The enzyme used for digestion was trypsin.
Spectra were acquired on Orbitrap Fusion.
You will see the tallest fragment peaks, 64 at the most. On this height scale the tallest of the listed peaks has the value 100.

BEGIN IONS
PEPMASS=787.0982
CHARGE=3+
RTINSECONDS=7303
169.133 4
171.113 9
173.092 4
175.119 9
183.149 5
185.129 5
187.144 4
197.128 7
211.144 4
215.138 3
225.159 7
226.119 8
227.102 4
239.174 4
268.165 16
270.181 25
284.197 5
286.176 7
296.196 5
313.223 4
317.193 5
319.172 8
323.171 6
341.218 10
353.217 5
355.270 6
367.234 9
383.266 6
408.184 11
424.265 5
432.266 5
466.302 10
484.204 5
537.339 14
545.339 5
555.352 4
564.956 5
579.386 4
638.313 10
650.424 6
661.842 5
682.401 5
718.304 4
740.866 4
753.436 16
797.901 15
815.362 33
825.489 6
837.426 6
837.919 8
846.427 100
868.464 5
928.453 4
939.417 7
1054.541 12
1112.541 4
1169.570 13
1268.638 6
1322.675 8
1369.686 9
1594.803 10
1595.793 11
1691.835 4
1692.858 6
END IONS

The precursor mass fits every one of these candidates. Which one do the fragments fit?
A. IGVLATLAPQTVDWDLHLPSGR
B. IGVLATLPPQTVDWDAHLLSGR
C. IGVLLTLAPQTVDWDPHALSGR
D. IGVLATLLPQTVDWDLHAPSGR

B.

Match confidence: firm, 99%
Interpreted peaks: 171.113: b2, 173.092: internal-AT, 175.119: y1, 183.149: internal-LP-28, 185.129: internal-LA, 187.144: internal-TL-28, 197.128: internal-TL-18, 211.144: internal-LP, 215.138: internal-TL, 226.119: internal-PQ, 268.165: internal-LAT-18, 270.181: b3, 284.197: internal-VLA, 286.176: internal-LAT, 319.172: y3, 323.171: internal-PPQ, 341.218: internal-GVLA, 355.270: a4, 383.266: b4, 537.339: b6-18, 545.339: y5, 555.352: b6, 638.313: internal-PPQTVD, 650.424: b7-18, 682.401: y6, 740.866: y13-17^2, 753.436: y7, 797.901: y14^2, 837.426: y15-18^2, 837.919: y15-17^2, 846.427: y15^2, 868.464: y8, 1054.541: y9, 1169.570: y10, 1268.638: y11, 1369.686: y12, 1594.803: y14, 1595.793: y14 13C, 1691.835: y15